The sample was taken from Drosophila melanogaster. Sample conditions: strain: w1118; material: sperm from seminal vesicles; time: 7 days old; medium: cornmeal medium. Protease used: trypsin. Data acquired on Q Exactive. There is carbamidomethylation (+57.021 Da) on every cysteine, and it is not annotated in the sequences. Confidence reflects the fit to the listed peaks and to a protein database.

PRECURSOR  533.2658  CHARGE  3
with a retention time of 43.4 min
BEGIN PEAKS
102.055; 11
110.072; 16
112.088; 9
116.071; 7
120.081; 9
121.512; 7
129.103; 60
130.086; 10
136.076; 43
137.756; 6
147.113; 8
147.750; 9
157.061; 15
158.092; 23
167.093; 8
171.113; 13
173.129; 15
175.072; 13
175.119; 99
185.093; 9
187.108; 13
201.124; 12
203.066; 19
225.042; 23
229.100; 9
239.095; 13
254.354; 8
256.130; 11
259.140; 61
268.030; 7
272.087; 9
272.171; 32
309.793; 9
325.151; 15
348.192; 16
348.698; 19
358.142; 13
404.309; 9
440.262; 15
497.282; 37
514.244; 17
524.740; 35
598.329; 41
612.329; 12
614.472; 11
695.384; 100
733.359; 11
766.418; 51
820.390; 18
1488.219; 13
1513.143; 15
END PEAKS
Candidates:
  SDSSPSASIAPTGPAPR (confidence 0.99)
Elemental formula: C66H108N20O26; Error: +0.8 ppm; Matched intensity: 48%; Bonds covered: 8 of 16; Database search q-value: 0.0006; Measured neutral mass: 1596.776 Da
What each peak is: 175.119 = y1, 272.171 = y2, 440.262 = y4, 497.282 = y5, 598.329 = y6, 695.384 = y7, 348.192 = y7(2+), 766.418 = y8, 203.066 = b2, 158.092 = y1-NH3, 272.087 = b3-H2O, 175.072 = a2, 173.129 = int. SI-CO, 185.093 = int. SP, 201.124 = int. SI, 256.130 = int. PSA, 112.088 = Imm-R-NH3